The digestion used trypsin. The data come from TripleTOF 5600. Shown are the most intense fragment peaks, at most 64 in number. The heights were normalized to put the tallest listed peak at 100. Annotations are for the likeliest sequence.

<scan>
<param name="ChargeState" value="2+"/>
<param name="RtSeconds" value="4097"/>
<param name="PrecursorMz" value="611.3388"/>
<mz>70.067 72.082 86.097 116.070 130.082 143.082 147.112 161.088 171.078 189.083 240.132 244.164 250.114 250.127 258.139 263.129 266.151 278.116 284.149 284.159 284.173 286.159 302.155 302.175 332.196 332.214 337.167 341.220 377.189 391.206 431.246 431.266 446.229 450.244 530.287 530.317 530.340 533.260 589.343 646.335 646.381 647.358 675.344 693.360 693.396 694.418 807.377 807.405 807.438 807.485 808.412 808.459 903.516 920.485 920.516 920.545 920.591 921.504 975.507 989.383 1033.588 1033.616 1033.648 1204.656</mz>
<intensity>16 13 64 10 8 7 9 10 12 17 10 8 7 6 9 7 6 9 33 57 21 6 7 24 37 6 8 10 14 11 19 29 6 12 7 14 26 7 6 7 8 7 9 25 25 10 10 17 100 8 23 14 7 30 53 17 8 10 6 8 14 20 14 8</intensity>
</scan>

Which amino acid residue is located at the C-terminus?
Lysine, K.

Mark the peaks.
72.082 -> imm(V), 86.097 -> imm(L/I), 130.082 -> y1-17, 147.112 -> y1, 161.088 -> a2, 171.078 -> b2-18, 189.083 -> b2, 258.139 -> y2-17, 278.116 -> int. NY, 284.159 -> b3-18, 302.175 -> b3, 332.196 -> y3, 341.220 -> int. LLN, 377.189 -> int. NYV, 391.206 -> int. LNY, 431.266 -> y4, 530.340 -> y5, 675.344 -> b6-17, 693.396 -> y6, 807.438 -> y7, 903.516 -> y8-17, 920.516 -> y8, 921.504 -> y8+i, 1033.616 -> y9

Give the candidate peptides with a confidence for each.
STLLNYVVGQK (prob. 99%)

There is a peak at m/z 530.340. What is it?
At m/z 530.340 the ion is y5, which denotes the last 5 residues (VVGQK), charge 1+.

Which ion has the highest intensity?
The signal at m/z 807.438 is annotated y7: the last 7 residues (NYVVGQK), charge 1+.

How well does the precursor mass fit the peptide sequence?
Theoretical m/z = 611.3455, thus error = -11.0 ppm.